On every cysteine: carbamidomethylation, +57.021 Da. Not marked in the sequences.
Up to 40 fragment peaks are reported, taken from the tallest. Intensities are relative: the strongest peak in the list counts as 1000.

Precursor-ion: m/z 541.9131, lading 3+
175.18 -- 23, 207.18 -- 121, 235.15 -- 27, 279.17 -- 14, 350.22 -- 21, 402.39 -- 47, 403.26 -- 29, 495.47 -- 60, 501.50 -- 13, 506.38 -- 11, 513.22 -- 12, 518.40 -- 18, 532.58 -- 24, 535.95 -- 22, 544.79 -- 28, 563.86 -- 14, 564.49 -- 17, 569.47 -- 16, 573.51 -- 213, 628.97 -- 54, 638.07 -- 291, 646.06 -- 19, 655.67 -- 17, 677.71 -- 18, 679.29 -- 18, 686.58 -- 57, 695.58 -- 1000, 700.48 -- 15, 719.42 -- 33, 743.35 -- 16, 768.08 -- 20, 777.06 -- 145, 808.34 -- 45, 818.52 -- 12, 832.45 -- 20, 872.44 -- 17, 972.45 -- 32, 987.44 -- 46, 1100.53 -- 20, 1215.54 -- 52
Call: AYDEGVADREDIDR (99%)
Mods: none; Theoretical neutral mass: 1622.7172 Da; Precursor mass error: +0.1 ppm; Intensity explained: 77%; Cleavages seen: 6 of 13; Neutral mass: 1622.717 Da; Stretches of unproven order: G5-V6, A7-D13
What each peak is: 175.18 y1 +R; 495.47 y8^2+; 573.51 y10^2+ +GV; 638.07 y11^2+ +E; 695.58 y12^2+ +D; 777.06 y13^2+ +Y; 235.15 b2 +AY; 350.22 b3 +D; 972.45 y8-17; 628.97 y11-18^2+; 686.58 y12-18^2+; 768.08 y13-18^2+; 207.18 a2

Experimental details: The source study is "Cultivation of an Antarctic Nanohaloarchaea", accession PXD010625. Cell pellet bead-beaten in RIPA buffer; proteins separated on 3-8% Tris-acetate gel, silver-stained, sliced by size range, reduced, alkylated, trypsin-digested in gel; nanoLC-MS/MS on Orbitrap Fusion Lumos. Sample conditions: run type: fraction series; organism: Candidatus Nanohaloarchaeum antarcticus with Halorubrum lacusprofundi (enrichment co-culture); material: cells (whole cell protein extract); extract: SDS-PAGE gel slice, in-gel trypsin digest; fraction: gel slice below 52 kDa. Protease used: trypsin. Acquisition instrument: Orbitrap Fusion Lumos. MS2 resolution: low (0.5 m/z tolerance).